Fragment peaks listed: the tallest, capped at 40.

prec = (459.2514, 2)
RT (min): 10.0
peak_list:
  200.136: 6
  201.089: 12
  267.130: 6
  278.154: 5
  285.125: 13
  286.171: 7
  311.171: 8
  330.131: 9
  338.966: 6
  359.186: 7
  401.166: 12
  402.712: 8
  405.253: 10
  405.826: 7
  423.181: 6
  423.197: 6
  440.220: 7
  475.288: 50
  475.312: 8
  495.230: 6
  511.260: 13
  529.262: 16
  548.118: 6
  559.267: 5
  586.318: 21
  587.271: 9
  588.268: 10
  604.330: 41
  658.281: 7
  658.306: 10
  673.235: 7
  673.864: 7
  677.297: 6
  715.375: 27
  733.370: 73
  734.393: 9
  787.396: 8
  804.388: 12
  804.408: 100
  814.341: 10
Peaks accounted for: 475.288 is y4 | 604.330 is y5 | 733.370 is y6 | 804.408 is y7 | 402.712 is y7++ | 586.318 is y5-H2O | 286.171 is a3 | 330.131 is internal AEE | 401.166 is internal AEEA
Peptide candidates:
#1 LAEEAKEK (99%)
Modifications: none
Formula: C39H68N10O15
Precursor mass error: +1.8 ppm
Explained intensity: 54%
Cleavages seen: 4 of 7
Protein: ATP synthase subunit b (atpF, Q9AB66)
Location: 94-101
Order not shown by the fragments: A5-K8

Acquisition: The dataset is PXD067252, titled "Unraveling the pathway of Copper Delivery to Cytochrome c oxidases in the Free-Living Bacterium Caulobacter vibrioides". Sample source (organism): Caulobacter vibrioides NA1000. Recorded for this sample: strain: NA1000; material: whole cells. Digestion was done with trypsin. The mass spectrometer was timsTOF Pro.